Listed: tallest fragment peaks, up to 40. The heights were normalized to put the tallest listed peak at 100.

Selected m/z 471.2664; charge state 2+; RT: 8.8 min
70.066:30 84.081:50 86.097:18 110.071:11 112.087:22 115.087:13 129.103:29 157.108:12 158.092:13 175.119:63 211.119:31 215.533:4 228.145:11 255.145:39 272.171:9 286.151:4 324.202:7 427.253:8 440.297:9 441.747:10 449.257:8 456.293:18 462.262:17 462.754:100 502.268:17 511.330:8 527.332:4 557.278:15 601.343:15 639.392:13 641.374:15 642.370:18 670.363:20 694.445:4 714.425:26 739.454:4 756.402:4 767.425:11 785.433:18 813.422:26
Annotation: 175.119 (y1 +R), 272.171 (y2 +P), 785.433 (y7), 557.278 (b5), 670.363 (b6 +L), 767.425 (b7 +P), 157.108 (y1-H2O), 158.092 (y1-NH3), 255.145 (y2-NH3), 642.370 (a6), 462.262 (prec-H2O 2+), 462.754 (prec-NH3 2+), 70.066 (imm(P)), 86.097 (imm(L/I)), 112.087 (imm(R-NH3))
Candidates:
- RGTQNLPR, probability 0.99
Modifications: none
Calculated monoisotopic mass: 940.5203 Da
Bonds covered: 4 of 7
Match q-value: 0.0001
Neutral mass: 940.518 Da
Probably mixed in: KGDNAPLAR (2+, m/z 471.26): 456.293 (y4), 527.332 (y5), 641.374 (y6), 756.402 (y7), 813.422 (y8)

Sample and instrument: Taxonomy: Frankia alni ACN14a. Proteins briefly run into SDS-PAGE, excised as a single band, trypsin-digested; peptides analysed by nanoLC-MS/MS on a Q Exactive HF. Recorded for this sample: strain: ACN14a. Cleavage enzyme: trypsin.